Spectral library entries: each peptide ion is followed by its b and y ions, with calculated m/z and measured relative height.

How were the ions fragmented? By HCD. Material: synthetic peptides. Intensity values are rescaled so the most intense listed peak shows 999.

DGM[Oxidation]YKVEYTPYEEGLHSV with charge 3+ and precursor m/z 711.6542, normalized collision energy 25
118.086 11 y1
205.118 32 y2
320.091 37 b3
342.177 69 y3
420.184 24 b7^2
483.154 20 b4
501.715 59 b8^2
512.283 89 y5
515.746 999 y9^2
552.239 179 b9^2
566.269 111 y10^2
600.766 29 b10^2
611.249 20 b5
641.325 107 y6
710.318 38 b6
770.368 167 y7
839.360 108 b7
933.431 130 y8
1002.424 148 b8
1030.484 480 y9
1103.471 203 b9
1131.532 31 y10

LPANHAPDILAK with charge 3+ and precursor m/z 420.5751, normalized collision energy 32
147.113 502 y1
211.144 60 b2
218.150 606 y2
267.145 187 b5^2
282.181 7 b3
302.664 15 b6^2
328.703 425 y6^2
331.234 311 y3
364.221 23 y7^2
396.224 32 b4
408.704 229 b8^2
432.751 221 y8^2
444.318 361 y4
465.246 46 b9^2
489.772 170 y9^2
525.291 249 y10^2
533.283 124 b5
559.345 166 y5
573.817 467 y11^2
604.320 44 b6
656.398 999 y6
727.435 363 y7
816.400 373 b8
864.494 112 y8
929.484 108 b9
978.537 44 y9
1049.574 20 y10

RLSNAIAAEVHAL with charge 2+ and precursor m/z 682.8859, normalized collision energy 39
132.102 74 y1
203.139 27 y2
328.198 62 b6^2
340.198 185 y3
363.716 117 b7^2
399.235 51 b8^2
439.266 20 y4
471.267 29 b4
542.305 105 b5
581.820 43 b11^2
617.339 15 b12^2
655.389 119 b6
726.426 164 b7
797.463 189 b8
926.505 999 b9
1008.547 23 y10
1025.574 387 b10

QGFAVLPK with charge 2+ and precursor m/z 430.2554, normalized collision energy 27
147.113 160 y1
186.087 44 b2
244.166 999 y2
333.156 24 b3
337.715 31 y6^2
357.250 437 y3
404.193 26 b4
456.318 118 y4
503.261 27 b5
527.355 183 y5
674.424 60 y6
713.398 10 b7
731.445 64 y7

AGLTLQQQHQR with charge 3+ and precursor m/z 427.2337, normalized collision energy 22
129.066 56 b2
175.119 24 y1
242.150 69 b3
303.178 46 y2
343.198 49 b4
348.680 16 y5^2
412.710 109 y6^2
440.236 46 y3
456.282 9 b5
469.252 356 y7^2
519.776 999 y8^2
568.295 46 y4
576.318 238 y9^2
604.828 453 y10^2
696.354 76 y5
824.412 62 y6
937.496 14 y7

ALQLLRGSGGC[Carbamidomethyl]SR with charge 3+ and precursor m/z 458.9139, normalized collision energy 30
175.119 66 y1
185.128 85 b2
262.151 16 y2
313.187 35 b3
418.693 69 y8^2
422.182 13 y3
475.235 149 y9^2
479.203 13 y4
531.777 492 y10^2
536.225 36 y5
595.807 999 y11^2
623.257 11 y6
652.349 51 y12^2
680.278 49 y7

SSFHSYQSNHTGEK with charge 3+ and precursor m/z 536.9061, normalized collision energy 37
147.113 807 y1
175.071 438 b2
276.155 41 y2
286.145 382 y5^2
333.177 432 y3
355.151 63 b6^2
386.683 37 y7^2
434.225 999 y4
450.712 100 y8^2
459.199 639 b4
532.244 67 y9^2
546.231 460 b5
571.283 452 y5
575.760 223 y10^2
588.247 53 b10^2
638.771 51 b11^2
644.289 547 y11^2
667.281 40 b12^2
685.326 274 y6
709.294 362 b6
717.823 111 y12^2
731.803 106 b13^2
772.358 807 y7
837.353 219 b7
900.417 267 y8
924.385 51 b8
1038.427 169 b9
1063.480 190 y9
1150.512 411 y10

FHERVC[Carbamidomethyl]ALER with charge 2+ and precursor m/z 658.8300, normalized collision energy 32
175.119 999 y1
285.135 632 b2
304.162 65 y2
414.177 142 b3
415.192 58 b6^2
450.711 169 b7^2
452.245 384 y7^2
488.283 74 y4
507.253 143 b8^2
516.766 105 y8^2
570.278 91 b4
571.774 145 b9^2
585.296 109 y9^2
648.313 144 y5
747.382 227 y6
829.377 61 b6
900.414 150 b7
1013.499 138 b8
1142.541 571 b9